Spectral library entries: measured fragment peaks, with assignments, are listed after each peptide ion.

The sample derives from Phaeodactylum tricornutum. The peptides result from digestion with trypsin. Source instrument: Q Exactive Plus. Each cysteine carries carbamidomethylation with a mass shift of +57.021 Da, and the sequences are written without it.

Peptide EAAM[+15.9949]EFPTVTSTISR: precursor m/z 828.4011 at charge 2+
120.08;27.56 <F immonium>
127.09;4.47
129.10;49.80
130.09;9.12
131.08;9.39
136.08;36.06
138.05;7.56
141.07;3.57
141.10;3.57
143.12;10.80
147.11;18.85
155.08;12.56
158.09;4.23 <y1-NH3>
159.08;9.45
159.09;8.12
169.13;8.47
171.11;4.48
171.15;11.63
173.09;12.39 <a2>
173.13;3.96
175.12;32.62 <y1>
181.10;4.13
183.11;3.66
186.09;4.06
197.13;9.86
199.07;4.52
199.14;13.24
200.10;3.77
201.09;14.89 <b2>
201.12;11.54
207.11;4.24
213.09;10.49
215.14;8.17
216.10;4.68
219.08;11.15
226.12;10.28
228.10;4.77
228.13;13.27
229.12;4.06
240.10;3.68
240.13;4.56
242.15;4.74
244.16;9.55
246.11;4.45
258.14;4.81
272.13;4.71 <b3>
276.17;10.05
277.09;17.00
309.16;4.45
348.12;11.07 <internal-AM[+15.9949]E>
357.14;4.42
401.15;11.49 <b4-H2O>
506.28;11.18
631.27;4.89
664.37;17.18 <y6>
756.41;4.68
810.44;15.09
848.41;4.58
943.52;4.86 <y9-H2O>
961.53;100.00 <y9>
974.47;4.94
1108.60;18.09 <y10>
1204.59;3.56
1237.63;9.02 <y11>
Reliability: 0.99

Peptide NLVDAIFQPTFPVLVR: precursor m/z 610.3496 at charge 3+
129.10;19.78
130.09;4.61
136.08;33.57
143.12;6.03
147.11;7.71
155.12;9.59
157.13;8.62 <internal-AI-CO>
158.09;4.27 <y1-NH3>
162.13;5.85
165.10;8.69
169.13;6.59 <internal-PV-CO>
171.11;9.80 <internal-PT-CO>
175.12;26.83 <y1>
181.10;9.01 <internal-PT-H2O>
183.11;9.16
183.15;5.47
185.13;5.01 <internal-AI>
187.07;5.29 <internal-DA>
187.14;3.88
197.13;4.15 <internal-PV>
199.11;15.70 <internal-PT>
200.14;78.27 <a2>
201.12;6.55
211.14;4.38
215.10;7.93 <internal-VD>
228.13;38.40 <b2>
239.09;4.57
244.13;20.30
257.16;4.59 <y2-NH3>
260.20;7.68
261.16;5.28 <internal-IF>
276.13;15.50 <internal-FQ>
276.14;1.57
286.14;10.09 <internal-VDA>
292.20;5.59 <y5 2+>
296.20;3.96
300.15;7.63 <internal-DAI>
302.58;4.39
310.21;8.69 <internal-PVL>
316.08;4.42
327.20;20.47 <b3>
355.07;31.47
387.27;5.05 <y3>
414.20;5.18
461.82;4.49
513.26;17.90 <b5>
526.28;4.77
583.39;80.27 <y5>
626.34;7.75 <b6>
730.46;27.69 <y6>
737.37;4.85
785.94;5.04
831.50;10.38 <y7>
837.43;4.93
840.48;5.03
910.54;25.78 <y8-H2O>
911.56;6.65
918.53;5.45
928.56;100.00 <y8>
1056.64;4.56 <y9>
1203.69;5.75 <y10>
Reliability: 0.99

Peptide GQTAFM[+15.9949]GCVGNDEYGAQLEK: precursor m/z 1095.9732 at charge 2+
169.06;15.64 <b2-NH3>
173.09;5.20 <internal-TA>
175.12;10.50
186.09;30.40 <b2>
200.10;5.66 <internal-AQ>
201.09;5.35
205.06;4.92 <internal-M[+15.9949]G>
212.10;8.33
214.08;16.09
240.13;5.35
252.10;4.36
253.12;8.53
257.12;9.56 <internal-GAQ>
258.14;23.24 <y2-H2O>
269.12;35.68 <b3-H2O>
276.15;21.69 <y2>
287.13;26.82 <b3>
288.13;4.77
295.11;13.16 <internal-FM[+15.9949]>
320.16;13.18 <internal-TAF>
323.13;10.37
333.15;4.10
340.16;31.68 <b4-H2O>
352.13;5.06 <internal-FM[+15.9949]G>
358.17;13.28 <b4>
359.17;5.01
365.09;13.46 <internal-M[+15.9949]GC>
369.16;5.53
389.24;32.56 <y3>
442.21;4.44
467.20;4.86 <internal-TAFM[+15.9949]>
499.28;12.02 <y4-H2O>
500.27;16.20 <y4-NH3>
505.23;4.21 <b5>
517.29;31.12 <y4>
571.25;9.81
588.35;17.83
634.26;8.57 <b6-H2O>
636.35;4.86
645.36;56.31 <y6>
755.42;4.84
805.33;4.30 <b8-CH4SO>
808.42;31.04 <y7>
835.32;4.36
919.44;10.14 <y8-H2O>
937.46;30.96 <y8>
1043.48;4.82
1043.98;9.24
1052.49;18.23 <y9>
1064.48;4.97
1079.51;4.50
1166.52;18.96 <y10>
1206.53;9.21 <y11-NH3>
1223.55;100.00 <y11>
1322.62;30.19 <y12>
1324.61;4.23
1482.65;12.87 <y13>
1539.67;70.58 <y14>
1622.70;17.01 <y15-CH4SO>
1686.72;13.27 <y15>
1712.78;8.42
1769.78;4.95 <y16-CH4SO>
1770.77;11.84
1833.77;9.94 <y16>
Reliability: 0.99

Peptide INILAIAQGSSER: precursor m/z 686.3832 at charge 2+
101.07;13.43 <Q immonium>
102.06;7.10 <E immonium>
110.07;9.81
120.08;28.71
129.10;29.88
130.09;6.87
136.07;20.75
143.12;11.17
147.11;10.78
157.13;4.53
158.09;3.57 <y1-NH3>
159.08;4.60
159.09;4.75
171.11;5.41
173.13;5.39
175.12;15.75 <y1>
183.11;5.18
183.15;3.76
185.09;4.28
185.13;6.56
185.16;5.71
187.14;100.00
197.13;5.07
199.18;9.40
200.14;8.17 <a2>
201.12;6.37
203.10;8.63
211.11;4.71 <b2-NH3>
213.09;4.02
215.14;28.83
226.12;5.65
227.17;8.83
228.13;53.96 <b2>
231.10;11.72
244.13;6.54
261.15;20.31
270.18;3.61
277.12;7.86
296.20;4.59
298.17;4.18
298.21;4.10 <internal-ILA>
299.17;3.73
341.22;18.82 <b3>
360.14;8.69
372.19;8.18
390.20;7.60
406.16;3.89
412.25;8.87 <internal-NILA>
507.20;6.44
525.34;3.74 <b5>
535.24;7.87 <y5>
537.26;20.32
650.35;7.98
663.30;7.26 <y6>
734.34;22.62 <y7>
797.41;7.28
847.42;21.31 <y8>
918.46;28.47 <y9>
926.46;6.84
1031.54;18.26 <y10>
1055.50;4.41
1144.63;5.80 <y11>
1156.54;7.70
1157.55;8.39
Reliability: 0.99

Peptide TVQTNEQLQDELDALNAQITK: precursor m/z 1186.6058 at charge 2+
173.13;87.11 <a2>
175.12;21.89
201.12;71.75 <b2>
212.10;28.03 <internal-QT-H2O>
213.09;23.81
216.10;28.44 <internal-TN>
228.13;16.85 <internal-VQ>
230.11;21.79 <internal-QT>
242.15;29.24 <internal-QL>
244.09;21.84 <internal-NE>
248.16;82.36 <y2>
314.14;29.17 <internal-NAQ>
319.16;16.46
326.14;20.16
327.13;20.74 <internal-TNE-H2O>
329.18;54.94 <b3>
345.14;18.70 <internal-TNE>
361.24;53.49 <y3>
370.21;17.11 <internal-QLQ>
372.15;42.27 <internal-NEQ>
412.22;17.15 <b4-H2O>
430.23;22.18 <b4>
456.17;47.50
473.20;29.00 <internal-QTNE>
489.30;47.75 <y4>
560.34;72.92 <y5>
586.29;18.59
657.30;42.42
673.31;29.87 <b6>
674.39;100.00 <y6>
697.31;16.23
784.36;26.70 <b7-NH3>
787.46;28.17 <y7>
788.47;28.63 <y7 isotope>
858.50;76.84 <y8>
862.58;89.87
862.75;50.34
897.44;17.11 <b8-NH3>
954.43;19.61
956.49;20.46 <y9-NH3>
973.52;54.31 <y9>
974.52;57.85 <y9 isotope>
1008.48;16.80
1057.48;25.97
1066.30;23.04
1066.52;36.46
1087.60;26.57
1169.59;23.97
1215.67;23.69 <y11>
1216.65;25.44
1330.69;73.69 <y12>
1331.68;95.49 <y12 isotope>
1346.61;51.45
1441.71;69.72 <y13-NH3>
1442.71;70.30 <y13-NH3 isotope>
1458.74;47.12 <y13>
1459.75;92.05
1571.81;19.74 <y14>
1572.82;92.88
1683.86;49.76
1699.90;20.05 <y15>
1811.91;18.30 <y16-NH3>
1829.92;22.04
1943.98;23.40
Reliability: 0.99

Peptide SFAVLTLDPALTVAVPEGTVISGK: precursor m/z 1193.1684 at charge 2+
169.10;2.71 <internal-PA>
171.11;6.88 <internal-AV>
175.12;2.73
181.10;6.13
199.11;6.58
201.12;4.82 <internal-TV>
207.11;8.20 <a2>
215.14;7.03 <internal-LT>
229.12;2.57 <internal-LD>
232.13;4.67
235.11;16.96 <b2>
252.13;5.04
270.14;4.86
284.12;2.84 <internal-DPA>
291.17;7.40 <y3>
306.14;40.43 <b3>
330.17;4.44
365.22;2.66
367.16;2.71
377.22;8.48 <a4>
384.19;5.35
385.17;7.28 <internal-PEGT>
386.17;2.42
387.20;7.21 <b4-H2O>
404.25;8.96 <y4>
405.21;21.96 <b4>
419.23;6.89
443.25;5.33 <internal-LTLD>
456.25;4.23
466.23;5.45
473.28;2.44
484.25;9.59
488.25;7.15
490.30;4.75 <a5>
500.29;8.57 <b5-H2O>
501.27;14.98
502.27;19.47
518.30;8.33 <b5>
535.32;3.69
553.33;9.71 <internal-PALTVA>
579.32;2.79
583.32;8.20
597.32;11.54 <internal-PEGTVI>
601.33;18.12 <b6-H2O>
602.32;11.41
619.34;5.29 <b6>
634.39;5.26
652.40;6.73
661.39;6.45 <y7>
668.36;6.75
684.36;2.43
714.42;5.41 <b7-H2O>
767.43;5.77
829.45;2.47 <b8-H2O>
869.46;5.69 <y9-H2O>
887.48;100.00 <y9>
986.56;10.88 <y10>
1057.59;13.59 <y11>
1156.65;6.90 <y12>
1257.71;8.77 <y13>
1258.70;6.55
1370.78;2.61 <y14>
1538.88;33.01 <y16>
1653.91;9.31 <y17>
Reliability: 0.99